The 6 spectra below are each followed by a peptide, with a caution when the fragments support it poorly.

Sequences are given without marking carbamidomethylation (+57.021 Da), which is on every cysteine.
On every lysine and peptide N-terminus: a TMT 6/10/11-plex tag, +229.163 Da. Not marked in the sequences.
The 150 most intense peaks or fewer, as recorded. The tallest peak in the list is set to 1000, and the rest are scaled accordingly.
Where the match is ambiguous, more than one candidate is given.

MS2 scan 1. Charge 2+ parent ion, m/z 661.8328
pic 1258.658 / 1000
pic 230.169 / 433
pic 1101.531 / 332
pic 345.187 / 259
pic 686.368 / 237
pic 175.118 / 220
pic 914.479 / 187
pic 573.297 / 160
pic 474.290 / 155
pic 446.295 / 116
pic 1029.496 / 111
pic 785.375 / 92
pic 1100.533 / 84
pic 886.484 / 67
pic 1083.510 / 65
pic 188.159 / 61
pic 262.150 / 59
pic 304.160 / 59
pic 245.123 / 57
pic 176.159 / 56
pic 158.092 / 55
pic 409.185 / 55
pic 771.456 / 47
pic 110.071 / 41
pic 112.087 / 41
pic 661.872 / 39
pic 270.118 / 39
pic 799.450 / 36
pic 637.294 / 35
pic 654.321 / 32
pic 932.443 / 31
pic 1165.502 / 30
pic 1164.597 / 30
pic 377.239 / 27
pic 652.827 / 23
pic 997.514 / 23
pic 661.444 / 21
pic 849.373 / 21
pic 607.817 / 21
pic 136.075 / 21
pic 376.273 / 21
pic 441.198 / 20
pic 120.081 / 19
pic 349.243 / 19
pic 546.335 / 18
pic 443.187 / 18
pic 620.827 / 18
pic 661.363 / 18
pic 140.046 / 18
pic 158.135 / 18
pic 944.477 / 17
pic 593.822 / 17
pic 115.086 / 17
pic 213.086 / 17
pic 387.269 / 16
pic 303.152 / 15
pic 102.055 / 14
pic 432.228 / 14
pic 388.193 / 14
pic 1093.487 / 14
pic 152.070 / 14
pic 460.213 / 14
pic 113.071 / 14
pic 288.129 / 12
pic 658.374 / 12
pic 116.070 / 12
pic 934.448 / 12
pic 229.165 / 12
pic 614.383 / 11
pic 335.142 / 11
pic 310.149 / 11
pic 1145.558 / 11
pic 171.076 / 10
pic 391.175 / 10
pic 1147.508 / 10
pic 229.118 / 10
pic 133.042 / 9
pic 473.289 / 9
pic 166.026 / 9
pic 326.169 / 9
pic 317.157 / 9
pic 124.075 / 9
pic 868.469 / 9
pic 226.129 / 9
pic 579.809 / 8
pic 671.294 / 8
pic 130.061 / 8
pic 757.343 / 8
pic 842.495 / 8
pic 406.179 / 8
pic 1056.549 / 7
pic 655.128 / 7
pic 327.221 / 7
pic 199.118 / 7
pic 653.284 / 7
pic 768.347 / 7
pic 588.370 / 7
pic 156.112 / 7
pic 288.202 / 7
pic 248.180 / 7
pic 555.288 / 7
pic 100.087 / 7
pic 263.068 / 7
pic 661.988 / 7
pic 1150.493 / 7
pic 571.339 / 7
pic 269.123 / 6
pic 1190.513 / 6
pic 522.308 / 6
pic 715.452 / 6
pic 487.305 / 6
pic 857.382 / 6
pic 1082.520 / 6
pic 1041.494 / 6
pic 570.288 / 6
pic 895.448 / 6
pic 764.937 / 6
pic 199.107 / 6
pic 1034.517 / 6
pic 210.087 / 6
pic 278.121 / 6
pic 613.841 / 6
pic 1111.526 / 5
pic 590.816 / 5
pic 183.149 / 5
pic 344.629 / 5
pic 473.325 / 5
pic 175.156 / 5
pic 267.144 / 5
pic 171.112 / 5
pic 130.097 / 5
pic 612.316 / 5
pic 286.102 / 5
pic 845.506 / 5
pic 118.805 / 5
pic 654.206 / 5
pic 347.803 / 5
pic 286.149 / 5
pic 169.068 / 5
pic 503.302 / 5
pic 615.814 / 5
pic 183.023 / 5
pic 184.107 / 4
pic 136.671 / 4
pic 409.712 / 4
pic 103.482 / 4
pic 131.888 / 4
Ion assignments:
175.12  y1 +R
262.15  y2 +S
409.19  y3 +M(+15.99)
637.29  y5 +ID
849.37  y7 +PD
327.22  b1 +P
474.29  b2 +F
571.34  b3 +P
686.37  b4 +D
799.45  b5 +I
914.48  b6 +D
158.09  y1-17
245.12  y2-17
345.19  y3-64
391.18  y3-18
460.21  y4-64
573.30  y5-64
310.15  y5-18^2
785.38  y7-64
932.44  y8-64
997.51  b7-64
446.30  a2
658.37  a4
771.46  a5
886.48  a6
652.83  prec-18^2
326.17  int. PDI
441.20  int. PDID
112.09  R-17 immonium
120.08  F immonium
230.17  tag ion
Likeliest peptide: PFPDIDM(+15.99)SR
Confidence: 0.99
Calculated monoisotopic mass: 1321.6539 Da; Protein match: Laminin subunit beta-1 (NEMVEDRAFT_v1g187372, A7S9X8); Protein's organism: Nematostella vectensis

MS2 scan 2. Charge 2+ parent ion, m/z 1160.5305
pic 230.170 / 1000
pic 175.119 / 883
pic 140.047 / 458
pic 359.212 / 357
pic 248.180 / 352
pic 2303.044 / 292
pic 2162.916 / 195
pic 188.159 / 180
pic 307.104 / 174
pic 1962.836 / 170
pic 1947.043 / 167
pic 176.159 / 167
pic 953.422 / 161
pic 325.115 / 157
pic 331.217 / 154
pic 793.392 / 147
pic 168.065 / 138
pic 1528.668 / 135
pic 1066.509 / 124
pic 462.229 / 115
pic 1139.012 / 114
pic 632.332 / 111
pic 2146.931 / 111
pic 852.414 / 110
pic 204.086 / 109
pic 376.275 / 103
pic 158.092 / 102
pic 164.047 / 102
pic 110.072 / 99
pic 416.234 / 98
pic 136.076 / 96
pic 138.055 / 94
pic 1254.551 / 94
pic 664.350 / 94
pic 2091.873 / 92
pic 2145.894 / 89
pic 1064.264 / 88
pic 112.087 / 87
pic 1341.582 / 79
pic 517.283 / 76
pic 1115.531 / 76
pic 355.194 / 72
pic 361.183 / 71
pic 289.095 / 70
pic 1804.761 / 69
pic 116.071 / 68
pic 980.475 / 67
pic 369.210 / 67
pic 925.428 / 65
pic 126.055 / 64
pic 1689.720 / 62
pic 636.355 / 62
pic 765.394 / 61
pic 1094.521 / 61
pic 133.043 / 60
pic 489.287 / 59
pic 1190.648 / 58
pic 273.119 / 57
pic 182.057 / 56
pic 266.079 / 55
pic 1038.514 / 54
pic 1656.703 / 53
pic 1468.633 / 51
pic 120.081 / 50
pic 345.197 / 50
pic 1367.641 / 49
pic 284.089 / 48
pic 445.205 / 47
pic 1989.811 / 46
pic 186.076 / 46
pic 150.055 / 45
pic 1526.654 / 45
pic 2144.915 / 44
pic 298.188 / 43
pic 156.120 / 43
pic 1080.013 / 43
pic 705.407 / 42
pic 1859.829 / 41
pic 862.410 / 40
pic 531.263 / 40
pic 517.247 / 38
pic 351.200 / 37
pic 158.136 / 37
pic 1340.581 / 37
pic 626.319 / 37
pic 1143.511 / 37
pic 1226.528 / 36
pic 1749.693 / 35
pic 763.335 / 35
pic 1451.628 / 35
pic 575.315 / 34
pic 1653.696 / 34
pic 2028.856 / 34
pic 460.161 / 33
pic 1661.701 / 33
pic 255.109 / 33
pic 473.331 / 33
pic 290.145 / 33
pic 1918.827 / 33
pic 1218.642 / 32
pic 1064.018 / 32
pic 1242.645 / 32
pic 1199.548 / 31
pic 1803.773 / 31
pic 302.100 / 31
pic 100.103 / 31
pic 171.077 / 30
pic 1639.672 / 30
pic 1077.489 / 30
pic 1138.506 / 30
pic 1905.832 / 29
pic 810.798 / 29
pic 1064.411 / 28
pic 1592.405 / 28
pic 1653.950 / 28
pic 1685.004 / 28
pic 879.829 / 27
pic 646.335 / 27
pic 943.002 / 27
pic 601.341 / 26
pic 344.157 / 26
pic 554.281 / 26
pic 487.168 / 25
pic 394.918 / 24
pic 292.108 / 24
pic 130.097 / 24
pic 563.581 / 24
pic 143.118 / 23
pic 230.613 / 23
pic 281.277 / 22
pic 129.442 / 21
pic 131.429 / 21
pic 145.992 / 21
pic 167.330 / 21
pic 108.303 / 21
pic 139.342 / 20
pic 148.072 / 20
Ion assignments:
175.12  y1 +R
290.15  y2 +D
361.18  y3 +A
462.23  y4 +T
575.32  y5 +L
632.33  y6 +G
852.41  y8 +GY
980.48  y9 +Q
1094.52  y10 +N
1254.55  y11 +C
1367.64  y12 +I
1656.70  y14 +EC
1803.77  y15 +F
359.21  b1 +Q(+0.98)
416.23  b2 +G
517.28  b3 +T
664.35  b4 +F
793.39  b5 +E
953.42  b6 +C
1066.51  b7 +I
1226.53  b8 +C
1340.58  b9 +N
1468.63  b10 +Q
158.09  y1-17
273.12  y2-17
344.16  y3-17
445.21  y4-17
1077.49  y10-17
1639.67  y14-17
646.34  b4-18
1451.63  b10-17
331.22  a1
489.29  a3
636.36  a4
765.39  a5
925.43  a6
1038.51  a7
460.16  int. CNQG
112.09  R-17 immonium
120.08  F immonium
133.04  C(cam) immonium
136.08  Y immonium
230.17  tag ion
Likeliest peptide: Q(+0.98)GTFECICNQGYGLTADR
Confidence: 0.98
Calculated monoisotopic mass: 2319.0463 Da

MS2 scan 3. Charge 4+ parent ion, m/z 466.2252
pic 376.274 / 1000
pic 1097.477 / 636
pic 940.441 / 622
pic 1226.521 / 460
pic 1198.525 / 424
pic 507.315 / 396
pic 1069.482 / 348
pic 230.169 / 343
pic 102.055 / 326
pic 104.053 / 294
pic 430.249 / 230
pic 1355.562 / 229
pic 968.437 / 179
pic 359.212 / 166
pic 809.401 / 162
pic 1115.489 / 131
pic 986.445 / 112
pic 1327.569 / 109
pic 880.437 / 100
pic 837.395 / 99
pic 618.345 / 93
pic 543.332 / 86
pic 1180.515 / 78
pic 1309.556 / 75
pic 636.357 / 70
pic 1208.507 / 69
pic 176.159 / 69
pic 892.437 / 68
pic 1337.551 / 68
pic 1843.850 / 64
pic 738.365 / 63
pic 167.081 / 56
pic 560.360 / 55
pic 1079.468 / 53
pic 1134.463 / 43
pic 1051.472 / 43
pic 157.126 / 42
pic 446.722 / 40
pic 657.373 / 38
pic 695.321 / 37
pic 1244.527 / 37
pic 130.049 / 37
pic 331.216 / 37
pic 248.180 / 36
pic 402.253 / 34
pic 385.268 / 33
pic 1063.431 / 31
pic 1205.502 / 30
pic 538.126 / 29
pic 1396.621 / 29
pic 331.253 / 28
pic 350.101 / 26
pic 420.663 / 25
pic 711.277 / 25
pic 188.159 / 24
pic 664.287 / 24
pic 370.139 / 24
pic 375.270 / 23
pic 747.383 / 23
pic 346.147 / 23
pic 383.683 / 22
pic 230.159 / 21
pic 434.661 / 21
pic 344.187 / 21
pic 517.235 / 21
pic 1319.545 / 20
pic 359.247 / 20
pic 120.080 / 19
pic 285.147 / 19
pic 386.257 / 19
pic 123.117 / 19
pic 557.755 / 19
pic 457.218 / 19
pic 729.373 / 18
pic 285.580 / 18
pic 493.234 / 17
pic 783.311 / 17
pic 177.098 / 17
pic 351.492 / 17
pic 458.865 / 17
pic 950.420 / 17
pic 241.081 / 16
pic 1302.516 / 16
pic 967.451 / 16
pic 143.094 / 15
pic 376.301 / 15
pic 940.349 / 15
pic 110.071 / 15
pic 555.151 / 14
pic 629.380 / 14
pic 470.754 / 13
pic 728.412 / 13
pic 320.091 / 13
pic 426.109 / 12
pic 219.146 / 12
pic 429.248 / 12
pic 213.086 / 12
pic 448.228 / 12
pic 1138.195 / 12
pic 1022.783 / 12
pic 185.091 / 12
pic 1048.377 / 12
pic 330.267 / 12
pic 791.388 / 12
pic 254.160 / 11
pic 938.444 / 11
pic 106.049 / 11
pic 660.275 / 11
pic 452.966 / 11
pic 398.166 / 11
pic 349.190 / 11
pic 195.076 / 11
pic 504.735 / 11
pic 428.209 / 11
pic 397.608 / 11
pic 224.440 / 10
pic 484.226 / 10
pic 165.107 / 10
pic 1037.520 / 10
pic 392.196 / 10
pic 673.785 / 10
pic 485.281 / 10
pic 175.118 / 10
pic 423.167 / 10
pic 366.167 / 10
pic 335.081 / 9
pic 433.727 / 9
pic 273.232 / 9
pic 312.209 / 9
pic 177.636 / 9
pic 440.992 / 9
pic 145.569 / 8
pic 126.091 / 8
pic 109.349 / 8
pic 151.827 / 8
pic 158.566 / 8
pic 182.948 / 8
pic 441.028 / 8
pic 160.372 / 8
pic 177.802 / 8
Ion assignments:
376.27  y1 +K
507.32  y2 +M
254.16  y2^2
636.36  y3 +E
1063.43  y6 +ME(+37.95)E
1134.46  y7 +A
1205.50  y8 +A
1319.55  y9 +N
660.28  y9^2
359.21  b1 +E
430.25  b2 +A
543.33  b3 +L
657.37  b4 +N
728.41  b5 +A
1097.48  b8 +AME(+37.95)
1226.52  b9 +E
1355.56  b10 +E
359.25  y1-17
618.35  y3-18
747.38  y4-18
1302.52  y9-17
1079.47  b8-18
1208.51  b9-18
1337.55  b10-18
331.22  a1
402.25  a2
629.38  a4
1069.48  a8
1198.53  a9
1327.57  a10
102.06  E immonium
104.05  M immonium
230.17  tag ion
Likeliest peptide: EALNAAMEEEMK plus a calcium ion in place of two protons (+37.947 Da), site not determined
Confidence: 0.90
Protein match: Pyruvate dehydrogenase E1 component subunit beta (NEMVEDRAFT_v1g236978, A7S6S9); Protein's organism: Nematostella vectensis

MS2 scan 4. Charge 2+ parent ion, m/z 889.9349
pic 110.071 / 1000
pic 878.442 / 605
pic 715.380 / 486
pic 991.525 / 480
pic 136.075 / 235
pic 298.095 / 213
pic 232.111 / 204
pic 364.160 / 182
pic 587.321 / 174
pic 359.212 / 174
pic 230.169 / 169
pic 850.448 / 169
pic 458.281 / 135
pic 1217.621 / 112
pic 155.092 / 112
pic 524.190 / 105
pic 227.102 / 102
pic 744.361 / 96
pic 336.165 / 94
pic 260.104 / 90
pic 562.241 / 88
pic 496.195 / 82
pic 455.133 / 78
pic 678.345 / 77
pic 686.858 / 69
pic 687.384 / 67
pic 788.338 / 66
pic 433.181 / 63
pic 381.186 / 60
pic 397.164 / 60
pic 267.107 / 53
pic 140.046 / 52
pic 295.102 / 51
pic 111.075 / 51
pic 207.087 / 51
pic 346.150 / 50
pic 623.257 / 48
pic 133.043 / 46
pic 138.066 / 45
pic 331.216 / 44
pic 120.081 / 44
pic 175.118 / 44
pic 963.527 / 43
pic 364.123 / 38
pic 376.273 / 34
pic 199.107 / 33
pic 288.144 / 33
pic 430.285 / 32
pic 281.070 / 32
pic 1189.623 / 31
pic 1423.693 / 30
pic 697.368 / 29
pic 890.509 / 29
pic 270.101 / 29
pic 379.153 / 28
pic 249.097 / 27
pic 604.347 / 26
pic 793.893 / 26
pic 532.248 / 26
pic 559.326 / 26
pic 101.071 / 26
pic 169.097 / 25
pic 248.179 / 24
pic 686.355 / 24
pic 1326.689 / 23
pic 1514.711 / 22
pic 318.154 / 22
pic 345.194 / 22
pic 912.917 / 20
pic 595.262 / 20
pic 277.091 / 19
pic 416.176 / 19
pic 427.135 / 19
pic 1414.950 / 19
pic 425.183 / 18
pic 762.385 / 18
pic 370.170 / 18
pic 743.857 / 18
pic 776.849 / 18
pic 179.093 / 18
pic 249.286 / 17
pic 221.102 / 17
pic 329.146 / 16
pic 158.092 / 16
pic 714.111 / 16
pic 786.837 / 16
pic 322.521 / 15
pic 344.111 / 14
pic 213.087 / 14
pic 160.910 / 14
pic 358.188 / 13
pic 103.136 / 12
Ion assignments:
425.18  y3 +CVF
562.24  y4 +H
788.34  y6 +PE
359.21  b1 +E
458.28  b2 +V
587.32  b3 +E
715.38  b4 +Q
878.44  b5 +Y
991.53  b6 +I
1217.62  b8 +PE
1514.71  b10 +HC
697.37  b4-18
331.22  a1
430.29  a2
559.33  a3
687.38  a4
850.45  a5
963.53  a6
1189.62  a8
199.11  int. PE-28
227.10  int. PE
232.11  int. CV-28
249.10  int. EH-18
260.10  int. CV
267.11  int. EH
270.10  int. HC-28
298.10  int. HC
346.15  int. PEH-18
364.16  int. PEH
397.16  int. HCV
427.14  int. EHC
524.19  int. PEHC
623.26  int. PEHCV
101.07  Q immonium
110.07  H immonium
120.08  F immonium
133.04  C(cam) immonium
136.08  Y immonium
230.17  tag ion
111.08  H immonium isotope
Likeliest peptide: EVEQYIPEHCVF
Confidence: 0.99
Calculated monoisotopic mass: 1777.8548 Da; Protein match: Enoyl-CoA hydratase (NEMVEDRAFT_v1g195800, A7T5A3); Protein's organism: Nematostella vectensis

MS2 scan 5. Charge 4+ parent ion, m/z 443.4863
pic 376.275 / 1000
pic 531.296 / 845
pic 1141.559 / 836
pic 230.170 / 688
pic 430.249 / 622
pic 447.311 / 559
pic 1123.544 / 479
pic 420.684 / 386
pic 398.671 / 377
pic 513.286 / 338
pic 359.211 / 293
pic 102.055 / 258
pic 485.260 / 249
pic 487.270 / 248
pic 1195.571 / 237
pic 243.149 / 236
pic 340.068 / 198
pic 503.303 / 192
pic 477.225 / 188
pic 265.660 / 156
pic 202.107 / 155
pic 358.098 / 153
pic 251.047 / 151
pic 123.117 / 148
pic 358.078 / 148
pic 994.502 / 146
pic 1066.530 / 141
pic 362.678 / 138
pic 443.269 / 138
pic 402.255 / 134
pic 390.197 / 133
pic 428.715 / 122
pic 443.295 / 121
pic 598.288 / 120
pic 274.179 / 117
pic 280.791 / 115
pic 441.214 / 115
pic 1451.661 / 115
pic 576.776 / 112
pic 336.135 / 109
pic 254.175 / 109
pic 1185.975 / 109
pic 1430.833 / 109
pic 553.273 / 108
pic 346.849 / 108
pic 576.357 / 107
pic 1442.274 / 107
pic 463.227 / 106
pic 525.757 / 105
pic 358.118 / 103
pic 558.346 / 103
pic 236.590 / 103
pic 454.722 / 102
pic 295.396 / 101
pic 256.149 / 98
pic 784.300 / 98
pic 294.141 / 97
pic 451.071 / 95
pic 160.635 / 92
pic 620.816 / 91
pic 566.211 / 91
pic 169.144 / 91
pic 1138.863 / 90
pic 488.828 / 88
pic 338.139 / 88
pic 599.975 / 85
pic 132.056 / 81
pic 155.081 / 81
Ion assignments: -
Likeliest peptide: none found

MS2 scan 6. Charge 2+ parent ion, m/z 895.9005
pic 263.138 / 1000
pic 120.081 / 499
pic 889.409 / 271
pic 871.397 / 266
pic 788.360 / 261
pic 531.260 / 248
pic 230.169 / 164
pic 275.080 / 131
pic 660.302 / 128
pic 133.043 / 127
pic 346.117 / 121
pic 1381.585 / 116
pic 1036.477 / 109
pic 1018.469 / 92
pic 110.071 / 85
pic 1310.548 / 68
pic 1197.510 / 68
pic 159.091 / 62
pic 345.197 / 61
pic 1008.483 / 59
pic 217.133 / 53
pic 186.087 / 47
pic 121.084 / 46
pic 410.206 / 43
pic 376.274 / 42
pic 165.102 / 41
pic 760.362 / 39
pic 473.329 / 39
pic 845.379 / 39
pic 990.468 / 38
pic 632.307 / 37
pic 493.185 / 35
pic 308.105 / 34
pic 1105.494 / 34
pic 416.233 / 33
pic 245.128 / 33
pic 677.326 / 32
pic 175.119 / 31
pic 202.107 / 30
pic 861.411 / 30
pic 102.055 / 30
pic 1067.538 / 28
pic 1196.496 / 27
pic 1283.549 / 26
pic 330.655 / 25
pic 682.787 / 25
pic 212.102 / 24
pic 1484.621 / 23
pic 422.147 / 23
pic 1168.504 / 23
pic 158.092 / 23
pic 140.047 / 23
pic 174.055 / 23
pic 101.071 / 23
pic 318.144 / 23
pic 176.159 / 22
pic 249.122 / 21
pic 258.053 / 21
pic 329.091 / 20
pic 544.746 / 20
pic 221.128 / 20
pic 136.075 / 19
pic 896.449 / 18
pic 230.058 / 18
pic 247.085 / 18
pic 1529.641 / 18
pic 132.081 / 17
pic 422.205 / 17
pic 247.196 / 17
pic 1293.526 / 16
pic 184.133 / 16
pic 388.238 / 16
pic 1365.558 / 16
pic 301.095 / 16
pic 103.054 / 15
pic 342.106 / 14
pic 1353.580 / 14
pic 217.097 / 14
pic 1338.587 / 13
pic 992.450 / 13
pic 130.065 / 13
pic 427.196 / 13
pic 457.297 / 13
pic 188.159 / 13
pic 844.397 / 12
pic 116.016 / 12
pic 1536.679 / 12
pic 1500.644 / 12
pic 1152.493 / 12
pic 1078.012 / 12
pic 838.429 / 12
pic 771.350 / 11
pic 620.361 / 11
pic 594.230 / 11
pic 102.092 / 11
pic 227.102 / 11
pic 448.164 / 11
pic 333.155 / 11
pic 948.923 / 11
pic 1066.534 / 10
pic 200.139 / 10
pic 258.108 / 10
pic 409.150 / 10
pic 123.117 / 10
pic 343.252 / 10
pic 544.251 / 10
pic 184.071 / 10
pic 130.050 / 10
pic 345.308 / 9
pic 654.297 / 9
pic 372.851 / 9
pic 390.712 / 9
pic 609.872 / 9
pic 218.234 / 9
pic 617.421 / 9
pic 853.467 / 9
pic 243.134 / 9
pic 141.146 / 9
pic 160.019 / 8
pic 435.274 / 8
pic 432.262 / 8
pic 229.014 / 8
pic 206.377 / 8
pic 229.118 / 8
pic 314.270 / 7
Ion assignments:
263.14  y2 +PF
410.21  y3 +F
345.20  b1 +D
416.23  b2 +A
531.26  b3 +D
660.30  b4 +E
788.36  b5 +Q
889.41  b6 +T
1036.48  b7 +F
1196.50  b8 +C
1310.55  b9 +N
1381.59  b10 +A
245.13  y2-18
871.40  b6-18
1018.47  b7-18
1293.53  b9-17
388.24  a2
632.31  a4
760.36  a5
861.41  a6
1008.48  a7
1168.50  a8
158.09  int. NA-28
186.09  int. NA
221.13  int. TF-28
247.09  int. CN-28
249.12  int. TF
258.11  int. EQ
275.08  int. CN
308.11  int. FC
333.16  int. NAF
346.12  int. CNA
409.15  int. TFC
422.15  int. FCN
493.19  int. FCNA
101.07  Q immonium
102.06  E immonium
120.08  F immonium
133.04  C(cam) immonium
230.17  tag ion
121.08  F immonium isotope
Likeliest peptide: DADEQTFCNAFPF
Confidence: 0.99
Calculated monoisotopic mass: 1789.7820 Da; Protein match: Large proline-rich protein BAG6 (NEMVEDRAFT_v1g204128, A7RYS4); Protein's organism: Nematostella vectensis

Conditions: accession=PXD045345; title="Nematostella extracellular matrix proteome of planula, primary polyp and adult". Source species: Nematostella vectensis. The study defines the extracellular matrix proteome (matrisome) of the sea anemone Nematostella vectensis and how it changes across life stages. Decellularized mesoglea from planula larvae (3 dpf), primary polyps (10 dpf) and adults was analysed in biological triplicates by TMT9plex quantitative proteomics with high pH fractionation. The sample was digested using trypsin. The instrument used was Q Exactive.